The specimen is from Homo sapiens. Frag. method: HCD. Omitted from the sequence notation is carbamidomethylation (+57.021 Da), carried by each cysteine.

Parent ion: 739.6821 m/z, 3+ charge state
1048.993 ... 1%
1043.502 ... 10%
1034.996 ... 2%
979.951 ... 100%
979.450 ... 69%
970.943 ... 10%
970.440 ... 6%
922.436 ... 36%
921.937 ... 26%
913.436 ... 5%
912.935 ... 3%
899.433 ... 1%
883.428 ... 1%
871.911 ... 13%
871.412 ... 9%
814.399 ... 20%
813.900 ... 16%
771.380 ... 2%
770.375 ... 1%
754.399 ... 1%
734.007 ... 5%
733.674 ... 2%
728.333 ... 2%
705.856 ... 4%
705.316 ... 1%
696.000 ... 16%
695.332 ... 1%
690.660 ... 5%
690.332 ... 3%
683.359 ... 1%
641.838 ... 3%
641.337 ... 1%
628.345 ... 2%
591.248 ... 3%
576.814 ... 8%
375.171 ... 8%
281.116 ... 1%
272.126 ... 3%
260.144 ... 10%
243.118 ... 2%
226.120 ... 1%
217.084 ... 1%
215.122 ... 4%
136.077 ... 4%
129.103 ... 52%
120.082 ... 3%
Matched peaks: 120.08 is immonium F | 217.08 is internal-DT | 243.12 is b2-NH3 | 260.14 is b2 | 281.12 is y2 | 375.17 is b3 | 576.81 is y9++ | 591.25 is b5 | 641.34 is y10++ | 683.36 is y5 | 696.00 is y17+++ | 705.86 is y11++ | 733.67 is precursor-H2O+++ | 734.01 is precursor-NH3+++ | 754.40 is y6 | 770.38 is y12++ | 813.90 is y13++ | 814.40 is y13++ iso1 | 871.41 is y14++ | 871.91 is y14++ iso1 | 883.43 is y7 | 912.94 is y15-H2O++ | 913.44 is y15-NH3++ | 921.94 is y15++ | 922.44 is y15++ iso1 | 970.44 is y16-H2O++ | 970.94 is y16-NH3++ | 979.45 is y16++ | 979.95 is y16++ iso1 | 1035.00 is y17-NH3++ | 1043.50 is y17++
What it could be:
  MKDTDSEEEIREAFRVFD | 99%
Mods: none
Formula: C94H145N25O35S
Mass error: +8.5 ppm
Share of listed intensity explained: 82%
Measured neutral mass: 2216.024 Da
Residues whose order the peaks leave open: I10-R11, F14-V16, F17-D18